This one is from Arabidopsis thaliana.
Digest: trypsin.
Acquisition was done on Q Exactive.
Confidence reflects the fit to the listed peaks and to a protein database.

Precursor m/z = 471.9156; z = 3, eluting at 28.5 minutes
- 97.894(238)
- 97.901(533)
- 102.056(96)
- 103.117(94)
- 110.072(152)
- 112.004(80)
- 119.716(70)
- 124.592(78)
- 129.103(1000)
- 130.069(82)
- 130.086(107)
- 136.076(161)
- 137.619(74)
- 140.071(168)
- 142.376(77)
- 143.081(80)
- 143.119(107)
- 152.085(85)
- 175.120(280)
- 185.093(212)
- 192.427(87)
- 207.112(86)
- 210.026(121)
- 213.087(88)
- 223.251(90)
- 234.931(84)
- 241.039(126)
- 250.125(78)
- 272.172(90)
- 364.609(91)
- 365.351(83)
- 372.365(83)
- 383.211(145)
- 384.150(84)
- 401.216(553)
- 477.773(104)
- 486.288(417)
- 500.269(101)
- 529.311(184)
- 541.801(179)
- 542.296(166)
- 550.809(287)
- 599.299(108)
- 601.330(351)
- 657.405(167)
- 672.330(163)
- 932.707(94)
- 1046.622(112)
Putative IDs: {"(pyro)-QTTENTVKKPER": 0.99}
Formula: C59H100N18O22 | Intensity explained: 38% | Bond coverage: 7 of 11 | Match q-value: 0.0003 | From protein: At1g13730 (At1g13730, Q9LMX6) | Residues: 178-189 | Organism: Arabidopsis thaliana | Neutral mass: 1412.725 Da | Order not shown by the fragments: Q1-T2, N5-V7, P10-E11
Fragment annotation:
102.056,immonium E
175.120,y1
185.093,a2
213.087,b2
401.216,y3
477.773,y8-NH3 2+
486.288,y8 2+
529.311,y4
541.801,y9-H2O 2+
542.296,y9-NH3 2+
550.809,y9 2+
601.330,y10 2+
657.405,y5